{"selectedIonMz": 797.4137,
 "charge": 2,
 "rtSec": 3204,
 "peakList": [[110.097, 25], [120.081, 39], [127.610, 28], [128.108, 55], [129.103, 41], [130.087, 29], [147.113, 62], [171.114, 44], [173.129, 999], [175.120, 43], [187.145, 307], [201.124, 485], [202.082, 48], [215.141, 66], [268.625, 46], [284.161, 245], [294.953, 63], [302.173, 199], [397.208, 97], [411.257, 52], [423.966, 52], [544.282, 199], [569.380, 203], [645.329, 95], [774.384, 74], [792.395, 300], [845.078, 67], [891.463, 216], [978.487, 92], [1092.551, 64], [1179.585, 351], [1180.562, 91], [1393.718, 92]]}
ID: TVTLSNSVFTFSYK, 99%
Chemical formula: C74H112N16O23
Calculated mass: 1592.8086 Da
Mass error: +2.6 ppm
Backbone bonds with an ion: 11 of 13
Order taken from the database: T1-V2, S12-Y13
Assignments:
120.081,immonium F
129.103,y1-H2O
130.087,y1-NH3
147.113,y1
173.129,a2
187.145,int(TL-CO)
201.124,b2
202.082,int(SN)
215.141,int(TL)
284.161,b3-H2O
302.173,b3
397.208,y3
544.282,y4
645.329,y5
774.384,y6-H2O
792.395,y6
891.463,y7
978.487,y8
1092.551,y9
1179.585,y10
1393.718,y12

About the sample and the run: The sample material stems from Homo sapiens. These are HCD spectra.